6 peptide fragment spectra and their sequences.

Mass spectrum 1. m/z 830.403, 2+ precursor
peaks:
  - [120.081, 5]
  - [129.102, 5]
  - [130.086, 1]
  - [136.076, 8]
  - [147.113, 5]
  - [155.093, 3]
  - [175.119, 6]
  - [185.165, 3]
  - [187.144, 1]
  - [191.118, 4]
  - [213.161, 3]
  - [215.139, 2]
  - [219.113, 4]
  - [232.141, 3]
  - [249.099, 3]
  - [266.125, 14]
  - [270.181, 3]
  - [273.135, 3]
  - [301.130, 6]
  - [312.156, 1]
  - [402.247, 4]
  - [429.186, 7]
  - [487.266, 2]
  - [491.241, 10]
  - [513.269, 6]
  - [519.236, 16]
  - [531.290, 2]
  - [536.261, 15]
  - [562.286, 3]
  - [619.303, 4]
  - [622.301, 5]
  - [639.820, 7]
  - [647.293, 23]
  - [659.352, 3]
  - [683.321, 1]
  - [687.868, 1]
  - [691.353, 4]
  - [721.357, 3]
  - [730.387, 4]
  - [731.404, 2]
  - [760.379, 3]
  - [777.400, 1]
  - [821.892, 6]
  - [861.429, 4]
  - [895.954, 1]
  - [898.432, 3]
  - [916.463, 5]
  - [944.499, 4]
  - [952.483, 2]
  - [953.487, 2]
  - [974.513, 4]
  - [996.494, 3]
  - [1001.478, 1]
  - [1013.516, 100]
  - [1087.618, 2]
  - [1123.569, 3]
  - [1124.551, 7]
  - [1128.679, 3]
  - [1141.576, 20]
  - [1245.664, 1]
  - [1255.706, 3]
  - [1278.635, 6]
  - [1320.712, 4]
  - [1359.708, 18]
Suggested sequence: AFYHQPWAQEAVGR
Estimated probability: 99%
Peak labels: {"120.081": "immonium F", "136.076": "immonium Y", "175.119": "y(1)", "191.118": "a(2)", "219.113": "b(2)", "232.141": "y(2)", "266.125": "int(HQ)", "273.135": "int(YH-CO)", "301.130": "int(YH)", "402.247": "y(4)", "429.186": "int(YHQ)", "491.241": "a(4)", "519.236": "b(4)", "531.290": "y(5)", "562.286": "y(10)-H2O 2+", "619.303": "a(5)", "639.820": "y(11) 2+", "647.293": "b(5)", "659.352": "y(6)", "721.357": "y(12) 2+", "730.387": "y(7)", "821.892": "prec-NH3 2+", "916.463": "y(8)", "996.494": "y(9)-NH3", "1013.516": "y(9)", "1123.569": "y(10)-H2O", "1124.551": "y(10)-NH3", "1141.576": "y(10)", "1278.635": "y(11)"}

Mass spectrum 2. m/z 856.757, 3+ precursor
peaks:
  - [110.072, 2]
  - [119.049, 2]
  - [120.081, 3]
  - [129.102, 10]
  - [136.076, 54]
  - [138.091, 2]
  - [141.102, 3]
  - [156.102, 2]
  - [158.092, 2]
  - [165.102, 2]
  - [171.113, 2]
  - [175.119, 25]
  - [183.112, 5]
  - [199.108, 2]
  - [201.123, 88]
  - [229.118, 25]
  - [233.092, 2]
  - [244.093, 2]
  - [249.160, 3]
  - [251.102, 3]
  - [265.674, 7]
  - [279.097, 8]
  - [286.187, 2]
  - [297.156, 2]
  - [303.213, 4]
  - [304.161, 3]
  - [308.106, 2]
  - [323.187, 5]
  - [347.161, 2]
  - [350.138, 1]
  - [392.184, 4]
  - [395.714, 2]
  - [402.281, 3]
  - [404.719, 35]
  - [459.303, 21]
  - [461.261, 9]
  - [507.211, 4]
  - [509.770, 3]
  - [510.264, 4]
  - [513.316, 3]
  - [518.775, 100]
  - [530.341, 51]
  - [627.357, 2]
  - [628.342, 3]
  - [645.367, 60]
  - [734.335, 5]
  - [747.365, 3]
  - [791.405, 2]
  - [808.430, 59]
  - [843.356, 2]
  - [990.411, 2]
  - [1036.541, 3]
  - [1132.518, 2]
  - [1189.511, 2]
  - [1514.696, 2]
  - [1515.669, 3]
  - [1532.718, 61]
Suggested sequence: [Acetyl]-SVIDYELIDQDAQDLYDAGVKR
Estimated probability: 90%
Peak labels: {"136.076": "immonium Y", "158.092": "y(1)-NH3", "175.119": "y(1)", "201.123": "a(2)", "229.118": "b(2)", "244.093": "int(DQ)", "251.102": "int(DY-CO)", "265.674": "y(5) 2+", "279.097": "int(DY)", "286.187": "y(2)-NH3", "303.213": "y(2)", "323.187": "y(6) 2+", "392.184": "int(IDY)", "395.714": "y(7)-H2O 2+", "402.281": "y(3)", "404.719": "y(7) 2+", "459.303": "y(4)", "461.261": "y(8) 2+", "507.211": "int(DLYD)", "509.770": "y(9)-H2O 2+", "510.264": "y(9)-NH3 2+", "513.316": "y(5)-NH3", "518.775": "y(9) 2+", "530.341": "y(5)", "627.357": "y(6)-H2O", "628.342": "y(6)-NH3", "645.367": "y(6)", "791.405": "y(7)-NH3", "808.430": "y(7)", "1036.541": "y(9)", "1514.696": "b(13)-H2O", "1532.718": "b(13)"}

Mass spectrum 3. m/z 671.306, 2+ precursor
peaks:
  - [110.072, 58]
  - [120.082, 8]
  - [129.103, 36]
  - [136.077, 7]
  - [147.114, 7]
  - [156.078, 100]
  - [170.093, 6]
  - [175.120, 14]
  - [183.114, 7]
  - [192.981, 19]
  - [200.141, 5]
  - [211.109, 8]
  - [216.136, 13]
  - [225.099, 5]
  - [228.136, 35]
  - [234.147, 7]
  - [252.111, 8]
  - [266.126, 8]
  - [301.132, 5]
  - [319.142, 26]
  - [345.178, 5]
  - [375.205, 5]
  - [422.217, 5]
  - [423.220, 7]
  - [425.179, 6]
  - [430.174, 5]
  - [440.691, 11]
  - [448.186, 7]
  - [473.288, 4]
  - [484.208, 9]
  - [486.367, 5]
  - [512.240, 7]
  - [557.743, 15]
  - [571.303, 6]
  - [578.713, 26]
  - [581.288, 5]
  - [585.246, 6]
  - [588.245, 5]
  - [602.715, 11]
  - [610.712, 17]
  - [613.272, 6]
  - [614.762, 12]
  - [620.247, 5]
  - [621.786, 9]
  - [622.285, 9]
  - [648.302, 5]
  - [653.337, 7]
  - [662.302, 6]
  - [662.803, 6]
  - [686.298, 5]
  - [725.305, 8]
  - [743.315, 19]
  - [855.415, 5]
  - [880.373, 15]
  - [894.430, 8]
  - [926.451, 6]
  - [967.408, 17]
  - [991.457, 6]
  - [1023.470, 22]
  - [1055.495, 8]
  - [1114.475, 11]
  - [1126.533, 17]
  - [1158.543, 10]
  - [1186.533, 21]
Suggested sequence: LNFSHGTHEYH
Estimated probability: 99%
Peak labels: {"110.072": "immonium H", "120.082": "immonium F", "136.077": "immonium Y", "156.078": "y(1)", "200.141": "a(2)", "211.109": "b(2)-NH3", "225.099": "int(SH)", "228.136": "b(2)", "301.132": "y(2)-H2O", "319.142": "y(2)", "375.205": "b(3)", "425.179": "int(GTHE)", "430.174": "y(3)-H2O", "440.691": "y(7) 2+", "448.186": "y(3)", "484.208": "y(8) 2+", "512.240": "b(9) 2+", "557.743": "y(9) 2+", "581.288": "b(5)-H2O", "585.246": "y(4)", "614.762": "y(10) 2+", "662.302": "prec-H2O 2+", "662.803": "prec-H2O 2+ iso1", "686.298": "y(5)", "725.305": "y(6)-H2O", "743.315": "y(6)", "880.373": "y(7)", "894.430": "b(8)", "967.408": "y(8)", "1023.470": "b(9)", "1114.475": "y(9)", "1158.543": "a(10)", "1186.533": "b(10)"}

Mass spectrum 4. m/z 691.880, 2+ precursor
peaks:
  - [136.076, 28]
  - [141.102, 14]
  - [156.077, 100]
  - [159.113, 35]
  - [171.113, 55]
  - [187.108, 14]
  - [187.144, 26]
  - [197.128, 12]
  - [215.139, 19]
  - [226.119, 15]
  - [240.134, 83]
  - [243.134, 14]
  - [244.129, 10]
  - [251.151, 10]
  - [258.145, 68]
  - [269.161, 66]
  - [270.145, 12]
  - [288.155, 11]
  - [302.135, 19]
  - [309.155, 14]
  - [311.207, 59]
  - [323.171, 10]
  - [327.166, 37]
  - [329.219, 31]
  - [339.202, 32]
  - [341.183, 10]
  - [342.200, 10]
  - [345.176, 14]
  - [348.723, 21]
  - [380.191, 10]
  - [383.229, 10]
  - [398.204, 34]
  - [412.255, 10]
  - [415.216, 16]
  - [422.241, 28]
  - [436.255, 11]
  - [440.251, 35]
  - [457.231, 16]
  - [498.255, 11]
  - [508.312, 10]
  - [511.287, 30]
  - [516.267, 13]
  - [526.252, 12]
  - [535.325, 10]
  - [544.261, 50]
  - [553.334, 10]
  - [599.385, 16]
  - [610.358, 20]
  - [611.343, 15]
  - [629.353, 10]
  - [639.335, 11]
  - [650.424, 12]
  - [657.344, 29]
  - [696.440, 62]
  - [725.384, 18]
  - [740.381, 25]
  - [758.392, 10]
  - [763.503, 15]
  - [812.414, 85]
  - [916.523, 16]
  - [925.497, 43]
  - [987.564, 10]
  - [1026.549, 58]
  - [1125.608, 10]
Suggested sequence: IGSVTISDVLEIH
Estimated probability: 99%
Peak labels: {"156.077": "y(1)", "159.113": "int(SV-CO)", "171.113": "b(2)", "187.108": "int(SV)", "187.144": "int(TI-CO)", "197.128": "int(TI-H2O)", "215.139": "int(TI)", "226.119": "int(GSV-H2O)", "240.134": "b(3)-H2O", "243.134": "int(LE)", "244.129": "int(GSV)", "251.151": "y(2)-H2O", "258.145": "b(3)", "269.161": "y(2)", "270.145": "int(SVT-H2O)", "288.155": "int(SVT)", "302.135": "int(SDV)", "339.202": "b(4)-H2O", "342.200": "int(VLE)", "345.176": "int(GSVT)", "380.191": "y(3)-H2O", "398.204": "y(3)", "415.216": "int(ISDV)", "440.251": "b(5)-H2O", "457.231": "int(DVLE)", "511.287": "y(4)", "553.334": "b(6)-H2O", "610.358": "y(5)", "725.384": "y(6)", "812.414": "y(7)", "925.497": "y(8)", "1026.549": "y(9)", "1125.608": "y(10)"}

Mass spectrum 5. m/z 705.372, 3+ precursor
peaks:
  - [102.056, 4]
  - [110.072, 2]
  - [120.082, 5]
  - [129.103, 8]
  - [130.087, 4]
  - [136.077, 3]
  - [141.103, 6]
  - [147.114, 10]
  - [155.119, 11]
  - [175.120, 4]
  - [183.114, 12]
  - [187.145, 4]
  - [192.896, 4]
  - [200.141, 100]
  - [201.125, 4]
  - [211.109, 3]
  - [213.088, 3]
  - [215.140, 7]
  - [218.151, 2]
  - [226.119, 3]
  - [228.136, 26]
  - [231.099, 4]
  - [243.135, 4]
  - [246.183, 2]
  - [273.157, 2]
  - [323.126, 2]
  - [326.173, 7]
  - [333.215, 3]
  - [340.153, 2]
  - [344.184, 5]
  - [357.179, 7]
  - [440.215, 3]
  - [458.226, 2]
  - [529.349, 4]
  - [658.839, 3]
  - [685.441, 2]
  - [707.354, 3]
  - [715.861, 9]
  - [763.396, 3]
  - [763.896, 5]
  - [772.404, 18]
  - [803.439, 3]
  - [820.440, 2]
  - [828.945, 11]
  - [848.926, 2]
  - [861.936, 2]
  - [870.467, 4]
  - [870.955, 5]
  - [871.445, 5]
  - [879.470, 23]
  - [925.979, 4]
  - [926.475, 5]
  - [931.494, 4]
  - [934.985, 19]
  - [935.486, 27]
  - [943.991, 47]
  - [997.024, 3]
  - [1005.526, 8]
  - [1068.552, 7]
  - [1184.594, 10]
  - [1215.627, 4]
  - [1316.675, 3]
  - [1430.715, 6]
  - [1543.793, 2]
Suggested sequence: NIETIINTFHQYSVKLGH
Estimated probability: 90%
Peak labels: {"102.056": "immonium E", "110.072": "immonium H", "120.082": "immonium F", "136.077": "immonium Y", "187.145": "int(TI-CO)", "200.141": "a(2)", "211.109": "b(2)-NH3", "213.088": "int(ET-H2O)", "215.140": "int(TI)", "228.136": "b(2)", "231.099": "int(ET)", "243.135": "int(IE)", "326.173": "int(IET-H2O)", "340.153": "b(3)-NH3", "344.184": "int(IET)", "357.179": "b(3)", "440.215": "b(4)-H2O", "458.226": "b(4)", "658.839": "y(11) 2+", "707.354": "y(12)-NH3 2+", "715.861": "y(12) 2+", "763.396": "y(13)-H2O 2+", "763.896": "y(13)-NH3 2+", "772.404": "y(13) 2+", "803.439": "y(7)", "820.440": "y(14)-NH3 2+", "828.945": "y(14) 2+", "870.467": "y(15)-H2O 2+", "870.955": "y(15)-NH3 2+", "879.470": "y(15) 2+", "931.494": "y(8)", "934.985": "y(16)-H2O 2+", "935.486": "y(16)-NH3 2+", "943.991": "y(16) 2+", "1068.552": "y(9)", "1215.627": "y(10)", "1316.675": "y(11)", "1430.715": "y(12)", "1543.793": "y(13)"}

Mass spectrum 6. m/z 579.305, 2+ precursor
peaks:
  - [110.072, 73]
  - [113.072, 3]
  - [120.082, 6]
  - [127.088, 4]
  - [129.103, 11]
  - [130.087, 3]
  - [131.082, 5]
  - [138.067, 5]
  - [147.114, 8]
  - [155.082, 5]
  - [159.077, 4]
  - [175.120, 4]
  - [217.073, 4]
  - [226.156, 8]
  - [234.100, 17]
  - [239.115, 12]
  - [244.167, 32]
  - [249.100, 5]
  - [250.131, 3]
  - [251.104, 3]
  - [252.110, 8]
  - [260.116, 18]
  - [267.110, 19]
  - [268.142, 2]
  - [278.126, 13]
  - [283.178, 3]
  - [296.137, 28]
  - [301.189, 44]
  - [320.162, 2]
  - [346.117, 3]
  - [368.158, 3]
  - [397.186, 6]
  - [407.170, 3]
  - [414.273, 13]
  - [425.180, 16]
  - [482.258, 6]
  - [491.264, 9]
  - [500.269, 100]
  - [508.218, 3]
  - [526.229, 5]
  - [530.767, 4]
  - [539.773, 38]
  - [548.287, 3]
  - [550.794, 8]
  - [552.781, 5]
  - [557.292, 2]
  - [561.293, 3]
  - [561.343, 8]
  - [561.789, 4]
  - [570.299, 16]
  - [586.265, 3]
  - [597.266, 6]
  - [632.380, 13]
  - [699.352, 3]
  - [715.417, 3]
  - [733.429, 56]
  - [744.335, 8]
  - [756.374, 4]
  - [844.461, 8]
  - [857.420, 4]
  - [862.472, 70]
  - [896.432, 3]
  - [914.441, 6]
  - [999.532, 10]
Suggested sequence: GTHETAFLGPK
Estimated probability: 99%
Peak labels: {"110.072": "immonium H", "120.082": "immonium F", "127.088": "int(GP-CO)", "129.103": "y(1)-H2O", "130.087": "y(1)-NH3", "131.082": "a(2)", "147.114": "y(1)", "155.082": "int(GP)", "159.077": "b(2)", "226.156": "y(2)-H2O", "239.115": "int(TH)", "244.167": "y(2)", "249.100": "int(HE-H2O)", "267.110": "int(HE)", "268.142": "a(3)", "278.126": "b(3)-H2O", "283.178": "y(3)-H2O", "296.137": "b(3)", "301.189": "y(3)", "320.162": "int(TAF)", "368.158": "int(THE)", "397.186": "a(4)", "407.170": "b(4)-H2O", "414.273": "y(4)", "425.180": "b(4)", "491.264": "y(9)-H2O 2+", "500.269": "y(9) 2+", "508.218": "b(5)-H2O", "526.229": "b(5)", "550.794": "y(10) 2+", "561.343": "y(5)", "570.299": "prec-H2O 2+", "597.266": "b(6)", "632.380": "y(6)", "715.417": "y(7)-H2O", "733.429": "y(7)", "744.335": "b(7)", "844.461": "y(8)-H2O", "857.420": "b(8)", "862.472": "y(8)", "896.432": "b(9)-H2O", "914.441": "b(9)", "999.532": "y(9)"}

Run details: Organism: Homo sapiens. Fragment ions were generated by HCD.